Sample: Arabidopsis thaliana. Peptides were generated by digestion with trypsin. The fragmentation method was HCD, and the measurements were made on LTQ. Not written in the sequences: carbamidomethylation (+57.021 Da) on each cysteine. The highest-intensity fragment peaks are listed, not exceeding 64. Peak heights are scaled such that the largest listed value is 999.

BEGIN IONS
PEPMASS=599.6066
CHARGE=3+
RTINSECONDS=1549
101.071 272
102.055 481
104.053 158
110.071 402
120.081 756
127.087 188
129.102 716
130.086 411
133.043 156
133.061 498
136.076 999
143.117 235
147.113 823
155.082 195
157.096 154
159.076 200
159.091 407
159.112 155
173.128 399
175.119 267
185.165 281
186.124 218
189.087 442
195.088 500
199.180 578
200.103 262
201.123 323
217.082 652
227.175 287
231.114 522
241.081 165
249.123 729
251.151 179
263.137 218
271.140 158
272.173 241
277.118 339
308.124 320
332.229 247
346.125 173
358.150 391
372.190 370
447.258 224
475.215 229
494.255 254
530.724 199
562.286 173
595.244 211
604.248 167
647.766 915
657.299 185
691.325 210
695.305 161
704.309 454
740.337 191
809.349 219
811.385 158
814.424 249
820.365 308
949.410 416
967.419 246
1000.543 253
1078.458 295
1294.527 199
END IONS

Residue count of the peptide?
A total of 15 residues.

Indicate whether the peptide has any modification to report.
No reportable modification.

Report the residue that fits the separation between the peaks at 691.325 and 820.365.
Gap: 129.040 | Match: glutamate (E) | Residue mass: 129.043

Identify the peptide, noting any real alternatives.
EFLLSEEEEEDDGKK [secure]

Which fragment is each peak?
102.06 → a1+
120.08 → F immonium
129.10 → y1-H2O+
130.09 → y1-NH3+
147.11 → y1+
249.12 → a2+
277.12 → b2+
332.23 → y3+
346.13 → internal SEE
372.19 → b3-H2O+
447.26 → y4+
530.72 → y9-H2O++
562.29 → y5+
595.24 → y10-H2O++
604.25 → y10++
647.77 → y11++
691.33 → y6+
695.31 → y12-H2O++
704.31 → y12++
820.37 → y7+
949.41 → y8+
1078.46 → y9+
1294.53 → y11+

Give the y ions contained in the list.
y1, y3, y4, y5, y6, y7, y8, y9, y10, y11 and y12.

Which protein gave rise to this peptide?
BAHD acyltransferase DCR (DCR, Q9FF86), residues 446 to 460 (other genes whose proteins hold it: 2).

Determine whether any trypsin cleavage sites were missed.
Cleavage was missed after K14, for a total of 1.